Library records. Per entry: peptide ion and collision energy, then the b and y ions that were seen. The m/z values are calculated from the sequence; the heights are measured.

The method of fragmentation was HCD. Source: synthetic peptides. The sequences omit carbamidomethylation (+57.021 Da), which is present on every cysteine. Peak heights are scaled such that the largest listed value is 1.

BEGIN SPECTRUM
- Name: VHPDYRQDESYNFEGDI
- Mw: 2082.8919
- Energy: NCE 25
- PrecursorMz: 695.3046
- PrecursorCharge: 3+
mz         Abundance  Ion
132.102    0.554      y1
237.135    0.942      b2
247.129    0.266      y2
304.150    0.142      y3
433.193    0.070      y4
449.214    0.043      b4
506.236    0.021      b8(2+)
570.757    0.051      b9(2+)
580.261    0.043      y5
614.273    0.171      b10(2+)
694.304    0.021      y6
752.826    1.000      b12(2+)
818.350    0.028      y13(2+)
826.360    0.606      b13(2+)
890.882    0.518      b14(2+)
919.392    0.193      b15(2+)
924.390    0.029      y15(2+)
976.906    0.702      b16(2+)
END SPECTRUM

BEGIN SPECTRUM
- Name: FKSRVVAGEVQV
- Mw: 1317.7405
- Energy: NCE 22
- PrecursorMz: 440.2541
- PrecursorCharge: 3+
mz         Abundance  Ion
118.086    0.230      y1
246.145    0.037      y2
276.171    0.011      b2
345.213    0.002      y3
359.224    0.006      b6(2+)
394.742    0.005      b7(2+)
423.253    0.015      b8(2+)
487.775    0.660      b9(2+)
519.304    0.004      b4
537.309    1.000      b10(2+)
601.338    0.510      b11(2+)
618.372    0.004      b5
717.441    0.017      b6
788.478    0.011      b7
845.499    0.006      b8
974.542    0.091      b9
1073.610   0.024      b10
END SPECTRUM

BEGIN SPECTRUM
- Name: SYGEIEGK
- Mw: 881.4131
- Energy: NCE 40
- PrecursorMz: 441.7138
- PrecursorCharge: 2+
mz         Abundance  Ion
147.113    0.286      y1
204.134    1.000      y2
251.103    0.121      b2
308.124    0.095      b3
333.177    0.418      y3
446.261    0.231      y4
575.304    0.028      y5
632.325    0.323      y6
END SPECTRUM